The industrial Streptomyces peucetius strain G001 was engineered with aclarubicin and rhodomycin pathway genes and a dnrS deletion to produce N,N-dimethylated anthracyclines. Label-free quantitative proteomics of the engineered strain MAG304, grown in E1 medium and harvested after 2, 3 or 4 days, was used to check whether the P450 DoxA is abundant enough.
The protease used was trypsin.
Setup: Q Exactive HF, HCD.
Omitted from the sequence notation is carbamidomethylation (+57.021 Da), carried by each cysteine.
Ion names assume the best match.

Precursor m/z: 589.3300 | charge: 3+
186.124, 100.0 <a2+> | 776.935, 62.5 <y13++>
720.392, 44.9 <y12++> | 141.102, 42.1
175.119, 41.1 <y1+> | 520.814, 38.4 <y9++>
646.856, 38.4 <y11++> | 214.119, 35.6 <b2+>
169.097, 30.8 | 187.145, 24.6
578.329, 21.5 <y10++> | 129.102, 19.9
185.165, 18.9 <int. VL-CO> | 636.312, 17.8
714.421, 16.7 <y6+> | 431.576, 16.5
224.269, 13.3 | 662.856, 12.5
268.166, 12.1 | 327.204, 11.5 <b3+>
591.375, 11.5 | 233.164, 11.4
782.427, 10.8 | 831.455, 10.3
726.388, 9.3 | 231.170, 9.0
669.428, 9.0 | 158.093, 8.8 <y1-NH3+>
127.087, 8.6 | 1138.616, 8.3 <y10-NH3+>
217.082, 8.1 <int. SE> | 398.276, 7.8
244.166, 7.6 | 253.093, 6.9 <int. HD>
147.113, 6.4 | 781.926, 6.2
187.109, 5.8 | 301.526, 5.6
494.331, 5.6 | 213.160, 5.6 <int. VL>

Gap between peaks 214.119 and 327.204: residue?
Subtraction gives 113.085, which matches the residue mass of leucine or isoleucine (L/I) (113.084).

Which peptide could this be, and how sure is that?
NVLFHDAVRPLLSER (confidence 99%)

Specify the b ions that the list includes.
b2 and b3.

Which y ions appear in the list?
y1, y6, y9, y10, y11, y12 and y13.

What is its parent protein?
2-C-methyl-D-erythritol 4-phosphate cytidylyltransferase (ispD, A0ABY6I547), residues 113 to 127.